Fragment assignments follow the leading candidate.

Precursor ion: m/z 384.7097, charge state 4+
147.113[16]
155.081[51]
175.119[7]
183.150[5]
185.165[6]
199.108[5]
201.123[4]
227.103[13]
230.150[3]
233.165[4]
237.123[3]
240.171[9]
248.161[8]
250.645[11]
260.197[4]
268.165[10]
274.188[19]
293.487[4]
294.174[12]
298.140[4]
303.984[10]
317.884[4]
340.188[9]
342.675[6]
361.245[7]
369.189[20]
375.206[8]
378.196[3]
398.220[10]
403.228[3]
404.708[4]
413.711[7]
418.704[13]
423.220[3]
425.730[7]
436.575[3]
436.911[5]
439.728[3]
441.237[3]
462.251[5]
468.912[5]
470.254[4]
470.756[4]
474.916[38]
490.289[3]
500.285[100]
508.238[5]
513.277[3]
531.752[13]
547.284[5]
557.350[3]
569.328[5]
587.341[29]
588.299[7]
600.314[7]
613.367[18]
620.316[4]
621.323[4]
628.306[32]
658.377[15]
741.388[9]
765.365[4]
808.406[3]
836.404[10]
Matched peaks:
* 147.113 = y1+ +K
* 248.161 = y2+ +T
* 361.245 = y3+ +L
* 490.289 = y4+ +E
* 587.341 = y5+ +P
* 294.174 = y5++
* 658.377 = y6+ +A
* 398.220 = y7++ +H
* 462.251 = y9++ +GA
* 436.575 = y12+++ +RLD
* 474.916 = y13+++ +D
* 741.388 = b7+
* 439.728 = b8++ +H
* 293.487 = b8+++
* 588.299 = b11++ +APE
* 230.150 = y2-H2O+
* 569.328 = y5-H2O+
* 201.123 = a2+
* 298.140 = int APE
* 340.188 = int PEL
* 441.237 = int PELT
* 436.911 = y12+++ M+1
Candidate peptides: {"IDRLDGAHAPELTK": "99%"}
Elemental formula: C66H110N20O22
Calculated monoisotopic mass: 1534.8104 Da
Mass error: -0.4 ppm
Explained intensity: 30%
Cleavages seen: 10 of 13
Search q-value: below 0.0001
Source protein: Glutaredoxin-3 (GLRX3, Q58DA7)
Protein positions: 96-109
Taxon: Bos taurus
Observed mass: 1534.810 Da
Order not fixed by the main ion series: R3-D5, G6-A7

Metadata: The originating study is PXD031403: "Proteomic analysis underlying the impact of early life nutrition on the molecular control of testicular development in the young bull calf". The biological material was derived from Bos taurus. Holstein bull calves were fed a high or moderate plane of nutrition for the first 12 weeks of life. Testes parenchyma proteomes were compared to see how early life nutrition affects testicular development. Testis tissue homogenized, digested with PreOmics iST kit; label-free DDA on Q Exactive HF-X with M-Class UPLC, C18 column, 85 min gradient. Recorded for this sample: material: testes parenchyma. Digest: trypsin. Fragmentation was carried out by HCD.